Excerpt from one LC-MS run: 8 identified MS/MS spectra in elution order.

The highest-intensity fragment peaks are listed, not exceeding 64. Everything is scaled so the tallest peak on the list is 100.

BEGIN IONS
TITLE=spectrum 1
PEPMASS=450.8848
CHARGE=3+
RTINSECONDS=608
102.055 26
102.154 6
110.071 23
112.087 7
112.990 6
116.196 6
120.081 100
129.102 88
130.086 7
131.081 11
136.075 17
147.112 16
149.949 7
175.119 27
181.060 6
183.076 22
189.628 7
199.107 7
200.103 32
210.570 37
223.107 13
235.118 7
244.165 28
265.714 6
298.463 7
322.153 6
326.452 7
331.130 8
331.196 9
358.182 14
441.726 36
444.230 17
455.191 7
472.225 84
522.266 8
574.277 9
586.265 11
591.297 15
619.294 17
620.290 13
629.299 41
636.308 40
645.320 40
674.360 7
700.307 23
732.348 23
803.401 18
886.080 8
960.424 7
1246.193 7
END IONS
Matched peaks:
147.112 y1
244.165 y2
331.196 y3
574.277 y5
645.320 y6
732.348 y7
358.182 b4
472.225 b5
619.294 b6
129.102 y1-H2O
130.086 y1-NH3
444.230 a5
591.297 a6
102.055 imm E
112.087 imm R-NH3
120.081 imm F
Candidate sequences: {"RGGSNFSAENSPK": 0.99}
PTMs: none; Molecular formula: C55H87N19O21; From protein: PDZ domain-containing protein GIPC1-like (LOC116293059, A0A6P8HKH9)

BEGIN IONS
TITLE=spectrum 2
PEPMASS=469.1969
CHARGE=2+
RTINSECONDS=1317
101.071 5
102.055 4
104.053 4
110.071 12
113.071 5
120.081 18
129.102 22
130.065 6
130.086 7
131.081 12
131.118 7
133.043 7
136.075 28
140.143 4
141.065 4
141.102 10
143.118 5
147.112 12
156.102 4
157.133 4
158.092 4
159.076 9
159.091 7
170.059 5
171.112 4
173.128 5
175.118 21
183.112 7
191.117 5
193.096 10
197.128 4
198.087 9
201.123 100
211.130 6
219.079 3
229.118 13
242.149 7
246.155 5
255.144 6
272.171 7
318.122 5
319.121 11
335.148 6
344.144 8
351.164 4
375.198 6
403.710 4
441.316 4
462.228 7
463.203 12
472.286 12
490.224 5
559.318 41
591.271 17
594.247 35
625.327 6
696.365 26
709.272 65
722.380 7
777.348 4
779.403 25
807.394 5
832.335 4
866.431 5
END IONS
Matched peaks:
175.118 y1
335.148 y2
463.203 y3
594.247 y4
709.272 y5
229.118 b2
344.144 b3
158.092 y1-NH3
318.122 y2-NH3
201.123 a2
101.071 imm Q
104.053 imm M
133.043 imm C(cam)
Candidate sequences: {"DLDMQC[Carbamidomethyl]R": 0.98}
PTMs: carbamidomethylation on C6; Molecular formula: C35H60N12O14S2; From protein: Calponin-1-like (LOC116302596, A0A6P8ILU0)

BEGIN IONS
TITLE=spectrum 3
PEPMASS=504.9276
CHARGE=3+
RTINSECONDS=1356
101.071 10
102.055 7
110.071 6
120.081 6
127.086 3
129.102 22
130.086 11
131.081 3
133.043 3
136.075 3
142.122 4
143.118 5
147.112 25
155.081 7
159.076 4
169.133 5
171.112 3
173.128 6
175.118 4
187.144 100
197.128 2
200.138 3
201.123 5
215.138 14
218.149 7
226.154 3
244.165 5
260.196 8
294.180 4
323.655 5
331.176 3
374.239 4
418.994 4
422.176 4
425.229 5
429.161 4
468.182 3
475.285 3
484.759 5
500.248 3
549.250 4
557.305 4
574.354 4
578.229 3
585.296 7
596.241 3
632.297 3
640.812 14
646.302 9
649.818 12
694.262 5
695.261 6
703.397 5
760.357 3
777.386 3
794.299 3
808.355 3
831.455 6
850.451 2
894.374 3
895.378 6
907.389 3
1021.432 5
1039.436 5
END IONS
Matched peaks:
147.112 y1
260.196 y2
374.239 y3
244.165 y4(2+)
574.354 y5
703.397 y6
831.455 y7
484.759 y8(2+)
585.296 y11(2+)
649.818 y12(2+)
215.138 b2
129.102 y1-H2O
130.086 y1-NH3
640.812 y12-H2O(2+)
197.128 b2-H2O
187.144 a2
173.128 internal SL-CO
201.123 internal SL
101.071 imm Q
102.055 imm E
110.071 imm H
Candidate sequences: {"TIEGSGHQESLNIK": 0.99}
PTMs: none; Molecular formula: C63H105N19O24; From protein: Src substrate cortactin-like (LOC116293864, A0A6P8HNF6)

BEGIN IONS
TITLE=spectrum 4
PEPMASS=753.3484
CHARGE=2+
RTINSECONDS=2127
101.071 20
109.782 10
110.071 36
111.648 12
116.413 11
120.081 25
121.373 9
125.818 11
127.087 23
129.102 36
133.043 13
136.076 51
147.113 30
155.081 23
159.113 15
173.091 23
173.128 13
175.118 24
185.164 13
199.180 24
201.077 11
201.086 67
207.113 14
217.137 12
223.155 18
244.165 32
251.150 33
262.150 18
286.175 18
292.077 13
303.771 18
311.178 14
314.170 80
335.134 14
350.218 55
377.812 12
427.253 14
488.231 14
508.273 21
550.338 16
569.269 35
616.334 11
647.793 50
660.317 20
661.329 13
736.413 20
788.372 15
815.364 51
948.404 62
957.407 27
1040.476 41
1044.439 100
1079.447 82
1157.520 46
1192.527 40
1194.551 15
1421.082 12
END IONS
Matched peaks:
147.113 y1
244.165 y2
488.231 y4
660.317 y6
788.372 y7
948.404 y8
1079.447 y9
1192.527 y10
201.086 b2
314.170 b3
427.253 b4
129.102 y1-H2O
173.091 a2
286.175 a3
101.071 imm Q
133.043 imm C(cam)
Candidate sequences: {"AEIIMC[Carbamidomethyl]QTADEPK": 0.90}
PTMs: carbamidomethylation on C6; Molecular formula: C62H104N16O23S2; From protein: Protein flightless-1 homolog (LOC116308690, A0A6P8J5N9)
Probably mixed in: LVHLSGYVTC[Carbamidomethyl]DSR, 2+, precursor 753.87. Ions: y1 175.118, y2 262.150, b3 350.218, y8 957.407, y9 1044.439, y10 1157.520

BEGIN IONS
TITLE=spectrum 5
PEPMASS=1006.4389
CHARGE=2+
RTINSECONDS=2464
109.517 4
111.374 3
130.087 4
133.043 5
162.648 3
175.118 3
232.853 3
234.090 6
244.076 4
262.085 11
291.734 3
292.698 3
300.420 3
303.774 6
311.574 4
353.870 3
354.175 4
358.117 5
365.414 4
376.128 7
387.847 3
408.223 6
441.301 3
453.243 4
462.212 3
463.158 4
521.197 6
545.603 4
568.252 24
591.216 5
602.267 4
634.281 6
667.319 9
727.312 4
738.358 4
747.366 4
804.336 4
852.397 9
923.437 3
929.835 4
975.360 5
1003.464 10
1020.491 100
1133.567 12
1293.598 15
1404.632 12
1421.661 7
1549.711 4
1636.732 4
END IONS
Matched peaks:
408.223 y3
568.252 y4
667.319 y5
738.358 y6
852.397 y7
923.437 y8
1020.491 y9
1133.567 y10
1293.598 y11
1421.661 y12
1549.711 y13
1636.732 y14
262.085 b2
376.128 b3
463.158 b4
591.216 b5
130.087 y1-NH3
1003.464 y9-NH3
1404.632 y12-NH3
244.076 b2-H2O
358.117 b3-H2O
975.360 b8-NH3
133.043 a1
234.090 a2
354.175 internal PANA
453.243 internal PANAV
Candidate sequences: {"C[Carbamidomethyl]TNSQQC[Carbamidomethyl]IPANAVC[Carbamidomethyl]NFK": 0.99}
PTMs: carbamidomethylation on C1, carbamidomethylation on C7 and carbamidomethylation on C14; Molecular formula: C81H130N26O28S3; From protein: MAM and LDL-receptor class A domain-containing protein 2-like (LOC116297172, A0A6P8I808)

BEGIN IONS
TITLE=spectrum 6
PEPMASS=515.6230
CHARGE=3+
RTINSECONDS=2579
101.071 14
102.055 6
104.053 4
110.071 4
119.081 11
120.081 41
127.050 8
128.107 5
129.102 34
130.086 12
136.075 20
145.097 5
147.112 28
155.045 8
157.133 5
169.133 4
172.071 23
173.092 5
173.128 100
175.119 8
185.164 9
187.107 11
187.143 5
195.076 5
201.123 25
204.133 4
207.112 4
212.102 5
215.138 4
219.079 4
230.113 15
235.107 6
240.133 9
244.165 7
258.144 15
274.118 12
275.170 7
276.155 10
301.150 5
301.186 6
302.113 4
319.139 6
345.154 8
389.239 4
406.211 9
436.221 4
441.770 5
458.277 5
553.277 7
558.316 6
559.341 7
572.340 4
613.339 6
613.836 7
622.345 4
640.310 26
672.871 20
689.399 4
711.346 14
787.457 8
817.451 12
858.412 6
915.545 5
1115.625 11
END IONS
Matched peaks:
147.112 y1
276.155 y2
389.239 y3
559.341 y5
787.457 y7
915.545 y8
458.277 y8(2+)
1115.625 y10
558.316 y10(2+)
622.345 y11(2+)
672.871 y12(2+)
201.123 b2
129.102 y1-H2O
130.086 y1-NH3
258.144 y2-H2O
613.339 y11-H2O(2+)
613.836 y11-NH3(2+)
173.128 a2
301.150 internal TQA
101.071 imm Q
102.055 imm E
Candidate sequences: {"TVTQAEKLDGLLEK": 0.99}
PTMs: none; Molecular formula: C67H117N17O24; From protein: Adenylate kinase (LOC116301898, A0A6P8IJK9)
Probably mixed in: GNFASFMQK, 2+, precursor 515.25. Ions: b2 172.071, y2 275.170, b3 319.139, y3 406.211, y4 553.277, y5 640.310, y6 711.346, y7 858.412

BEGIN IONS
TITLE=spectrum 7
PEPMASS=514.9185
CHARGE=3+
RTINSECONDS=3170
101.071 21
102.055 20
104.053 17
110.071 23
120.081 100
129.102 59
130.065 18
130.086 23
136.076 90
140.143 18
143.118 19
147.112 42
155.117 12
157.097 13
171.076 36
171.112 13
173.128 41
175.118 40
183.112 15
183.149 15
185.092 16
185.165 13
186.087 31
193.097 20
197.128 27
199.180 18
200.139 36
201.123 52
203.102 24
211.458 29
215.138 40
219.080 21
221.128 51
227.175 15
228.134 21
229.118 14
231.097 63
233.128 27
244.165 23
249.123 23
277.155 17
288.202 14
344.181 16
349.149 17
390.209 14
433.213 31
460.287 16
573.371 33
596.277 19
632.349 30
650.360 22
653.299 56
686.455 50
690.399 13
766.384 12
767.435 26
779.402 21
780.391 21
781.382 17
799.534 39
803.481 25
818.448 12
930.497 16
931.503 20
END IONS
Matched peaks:
175.118 y1
433.213 y4
596.277 y5
653.299 y6
766.384 y7
186.087 b2
349.149 b3
101.071 imm Q
104.053 imm M
136.076 imm Y
Candidate sequences: {"GQYLMPSIGYGSNR": 0.99}
PTMs: none; Molecular formula: C67H103N19O21S; From protein: 60S ribosomal protein L32 (LOC116296352, A0A6P8HXZ4)

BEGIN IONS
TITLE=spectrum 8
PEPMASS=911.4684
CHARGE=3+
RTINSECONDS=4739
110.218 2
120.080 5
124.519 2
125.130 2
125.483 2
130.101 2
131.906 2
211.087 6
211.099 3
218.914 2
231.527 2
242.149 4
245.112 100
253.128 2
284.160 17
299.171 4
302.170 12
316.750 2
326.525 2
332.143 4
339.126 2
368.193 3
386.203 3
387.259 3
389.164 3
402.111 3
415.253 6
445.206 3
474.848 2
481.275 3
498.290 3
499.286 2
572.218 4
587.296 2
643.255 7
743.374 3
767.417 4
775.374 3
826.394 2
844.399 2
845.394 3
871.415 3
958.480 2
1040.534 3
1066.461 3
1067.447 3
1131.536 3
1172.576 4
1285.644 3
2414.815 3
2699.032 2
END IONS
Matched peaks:
245.112 y2
332.143 y3
389.164 y4
743.374 y8
302.170 b3
415.253 b4
775.374 b8
1172.576 b12
1285.644 b13
284.160 b3-H2O
498.290 b5-H2O
844.399 b9-H2O
1040.534 b11-H2O
387.259 a4
242.149 internal IGA
299.171 internal QGL
120.080 imm F
Candidate sequences: {"STLITDGSSPVNLFSTAQGLIGALGSPE": 0.90}
PTMs: none; Molecular formula: C119H194N30O43; From protein: Major vault protein (LOC116290889, A0A6P8HMK9)

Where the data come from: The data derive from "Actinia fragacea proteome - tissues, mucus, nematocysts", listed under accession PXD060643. Species: Actinia fragacea. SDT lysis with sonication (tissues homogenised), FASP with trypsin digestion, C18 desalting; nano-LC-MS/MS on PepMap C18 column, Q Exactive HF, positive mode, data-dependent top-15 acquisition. Sample details: material: nematocysts; extract: SDT buffer protein extract, trypsin digest. Proteins were cut into peptides with trypsin. Instrument of acquisition: Q Exactive HF.